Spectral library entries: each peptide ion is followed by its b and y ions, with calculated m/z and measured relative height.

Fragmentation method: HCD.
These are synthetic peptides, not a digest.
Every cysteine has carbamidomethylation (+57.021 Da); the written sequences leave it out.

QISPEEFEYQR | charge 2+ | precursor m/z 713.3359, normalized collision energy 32
175.119;1400 (y(1))
242.150;2800 (b(2))
303.178;800 (y(2))
329.182;1500 (b(3))
466.241;2400 (y(3))
549.249;4800 (y(8)^2)
592.765;1000 (y(9)^2)
595.283;2000 (y(4))
742.352;4199 (y(5))
871.394;3899 (y(6))
1000.437;2500 (y(7))
1097.490;9199 (y(8))
1184.522;10000 (y(9))
1297.606;400 (y(10))

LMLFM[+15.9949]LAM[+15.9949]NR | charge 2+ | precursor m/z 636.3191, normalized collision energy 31
175.119;500 (y(1))
245.132;10000 (b(2))
289.162;900 (y(2))
358.216;2500 (b(3))
384.181;1000 (y(6)^2)
436.197;1700 (y(3))
457.715;2900 (y(7)^2)
505.284;400 (b(4))
507.234;4900 (y(4))
514.257;1700 (y(8)^2)
579.777;500 (y(9)^2)
620.318;5498 (y(5))
652.320;500 (b(5))
767.354;6099 (y(6))
914.422;6401 (y(7))
1027.506;4199 (y(8))
1158.547;400 (y(9))

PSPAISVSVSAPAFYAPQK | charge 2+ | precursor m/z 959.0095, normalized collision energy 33
147.113;300 (y(1))
185.092;2200 (b(2))
275.171;500 (y(2))
282.145;500 (b(3))
353.182;7998 (b(4))
372.224;10000 (y(3))
443.261;3999 (y(4))
466.266;2800 (b(5))
553.298;1500 (b(6))
606.325;1700 (y(5))
652.366;600 (b(7))
739.398;500 (b(8))
753.393;1000 (y(6))
824.430;300 (y(7))
838.467;200 (b(9))
866.967;200 (y(17)^2)
921.483;4399 (y(8))
992.520;1400 (y(9))
996.536;200 (b(11))
1079.552;3201 (y(10))
1178.620;1100 (y(11))
1265.652;3301 (y(12))
1364.721;800 (y(13))
1451.753;2000 (y(14))
1564.837;300 (y(15))

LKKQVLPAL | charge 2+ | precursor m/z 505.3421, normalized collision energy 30
132.102;4099 (y(1))
203.139;1000 (y(2))
242.186;700 (b(2))
300.192;10000 (y(3))
355.750;500 (b(6)^2)
404.276;1100 (b(7)^2)
413.276;1600 (y(4))
439.795;2400 (b(8)^2)
448.800;800 (y(8)^2)
597.408;1899 (b(5))
710.492;6401 (b(6))
768.498;1400 (y(7))
878.582;1100 (b(8))

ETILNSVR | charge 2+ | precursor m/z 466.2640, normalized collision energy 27
175.119;1000 (y(1))
231.098;1200 (b(2))
274.187;500 (y(2))
294.677;500 (y(5)^2)
344.182;500 (b(3))
351.219;500 (y(6)^2)
361.219;3101 (y(3))
475.262;10000 (y(4))
571.309;1000 (b(5))
588.346;9502 (y(5))
701.430;3601 (y(6))
802.478;300 (y(7))

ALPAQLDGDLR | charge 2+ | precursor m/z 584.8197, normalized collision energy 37
175.119;1000 (y(1))
185.128;600 (b(2))
282.181;200 (b(3))
288.203;10000 (y(2))
403.230;200 (y(3))
460.251;3101 (y(4))
492.759;1100 (y(9)^2)
575.278;2500 (y(5))
688.362;3301 (y(6))
816.421;3301 (y(7))
887.458;4099 (y(8))
984.511;2700 (y(9))

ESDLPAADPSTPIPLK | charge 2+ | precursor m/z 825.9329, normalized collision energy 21
147.113;200 (y(1))
332.109;2500 (b(3))
357.250;1400 (y(3))
445.193;2300 (b(4))
542.246;200 (b(5))
567.386;500 (y(5))
603.840;7300 (y(12)^2)
613.283;300 (b(6))
660.382;700 (y(13)^2)
684.320;600 (b(7))
717.896;200 (y(14)^2)
799.347;800 (b(8))
852.519;2800 (y(8))
967.546;1600 (y(9))
1038.583;1000 (y(10))
1084.479;200 (b(11))
1109.620;700 (y(11))
1206.673;10000 (y(12))
1294.616;700 (b(13))
1504.753;200 (b(15))

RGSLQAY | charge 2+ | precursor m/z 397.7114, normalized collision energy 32
182.081;10000 (y(1))
214.130;400 (b(2))
253.118;1500 (y(2))
271.656;100 (b(5)^2)
301.162;1899 (b(3))
414.246;6401 (b(4))
542.305;8101 (b(5))
613.342;2400 (b(6))

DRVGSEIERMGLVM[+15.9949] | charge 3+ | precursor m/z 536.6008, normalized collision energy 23
166.053;4099 (y(1))
265.122;1100 (y(2))
521.767;400 (b(9)^2)
566.268;100 (y(5))
587.288;200 (b(10)^2)
615.798;400 (b(11)^2)
644.300;300 (b(6))
672.340;3201 (b(12)^2)
721.875;10000 (b(13)^2)
722.369;6699 (y(6))
851.411;200 (y(7))

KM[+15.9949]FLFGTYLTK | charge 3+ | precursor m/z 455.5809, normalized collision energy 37
147.113;4399 (y(1))
248.160;10000 (y(2))
262.658;200 (y(4)^2)
276.138;4099 (b(2))
342.183;2200 (b(5)^2)
361.245;5200 (y(3))
423.206;6001 (b(3))
524.308;3701 (y(4))
536.290;6001 (b(4))
625.356;1200 (y(5))
682.377;4199 (y(6))
740.380;200 (b(6))
829.445;400 (y(7))

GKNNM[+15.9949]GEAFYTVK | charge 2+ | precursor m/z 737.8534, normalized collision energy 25
147.113;10000 (y(1))
186.124;10000 (b(2))
246.181;5000 (y(2))
347.229;10000 (y(3))
510.292;5000 (y(4))
645.295;10000 (y(11)^2)
728.398;5000 (y(6))
914.462;10000 (y(8))
1289.583;10000 (y(11))

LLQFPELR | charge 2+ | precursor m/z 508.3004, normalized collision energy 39
175.119;3301 (y(1))
227.175;2100 (b(2))
257.653;2700 (y(4)^2)
288.203;5801 (y(2))
355.234;800 (b(3))
417.246;900 (y(3))
514.298;10000 (y(4))
661.367;8198 (y(5))
789.425;7100 (y(6))
902.509;1300 (y(7))

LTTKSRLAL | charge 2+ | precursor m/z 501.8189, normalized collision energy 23
132.102;1500 (y(1))
203.139;800 (y(2))
215.139;3999 (b(2))
316.187;2000 (b(3))
344.229;600 (y(6)^2)
394.753;10000 (y(7)^2)
400.753;1300 (b(7)^2)
436.272;4299 (b(8)^2)
445.277;9902 (y(8)^2)
559.356;4900 (y(5))
687.451;2400 (y(6))
788.499;7500 (y(7))
889.547;1400 (y(8))

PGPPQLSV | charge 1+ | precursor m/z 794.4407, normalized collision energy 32
155.081;1400 (b(2))
205.118;100 (y(2))
252.134;700 (b(3))
349.187;500 (b(4))
477.246;1500 (b(5))
543.314;1400 (y(5))
590.330;1899 (b(6))
640.366;10000 (y(6))
677.362;600 (b(7))
697.388;600 (y(7))